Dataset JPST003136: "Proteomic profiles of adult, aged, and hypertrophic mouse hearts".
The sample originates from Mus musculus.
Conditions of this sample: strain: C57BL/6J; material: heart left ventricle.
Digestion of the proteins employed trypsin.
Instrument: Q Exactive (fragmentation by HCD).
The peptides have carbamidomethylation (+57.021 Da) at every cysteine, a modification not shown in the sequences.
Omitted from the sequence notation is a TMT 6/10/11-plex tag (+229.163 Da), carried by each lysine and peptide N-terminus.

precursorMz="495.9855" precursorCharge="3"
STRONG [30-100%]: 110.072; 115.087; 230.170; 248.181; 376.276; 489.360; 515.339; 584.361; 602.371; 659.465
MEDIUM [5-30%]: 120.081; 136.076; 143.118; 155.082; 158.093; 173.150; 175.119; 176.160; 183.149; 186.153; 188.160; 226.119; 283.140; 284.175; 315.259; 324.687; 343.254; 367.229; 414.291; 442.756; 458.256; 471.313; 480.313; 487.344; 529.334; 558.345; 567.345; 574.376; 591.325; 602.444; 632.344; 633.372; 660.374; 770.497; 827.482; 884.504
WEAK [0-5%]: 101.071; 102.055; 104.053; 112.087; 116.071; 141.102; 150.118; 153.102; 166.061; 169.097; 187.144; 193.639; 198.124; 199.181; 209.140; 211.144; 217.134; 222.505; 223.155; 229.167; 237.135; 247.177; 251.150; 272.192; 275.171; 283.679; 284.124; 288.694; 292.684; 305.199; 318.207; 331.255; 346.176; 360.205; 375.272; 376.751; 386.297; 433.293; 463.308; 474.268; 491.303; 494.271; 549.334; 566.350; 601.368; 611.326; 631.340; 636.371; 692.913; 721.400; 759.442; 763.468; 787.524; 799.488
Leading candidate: LATSPQGLLK (prob. 99%)
Formula: C62[13C]8H122N14[15N]2O18 | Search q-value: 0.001 | Organism: Mus musculus | Order not fixed by the main ion series: none
Peak assignments:
y1 376.276
b4 602.371
tag ion 230.170
y2 489.360
y4 659.465
b3 515.339
b4-H2O 584.361
b2 414.291
internal PQ 226.119
b1 343.254
b7 884.504
a4 574.376
y5-NH3 770.497
a1 315.259
y3 602.444
internal PQG 283.140
b6 827.482
a3 487.344
immonium Q 101.071
internal PQ-CO 198.124
a2 386.297
y5 787.524
a6 799.488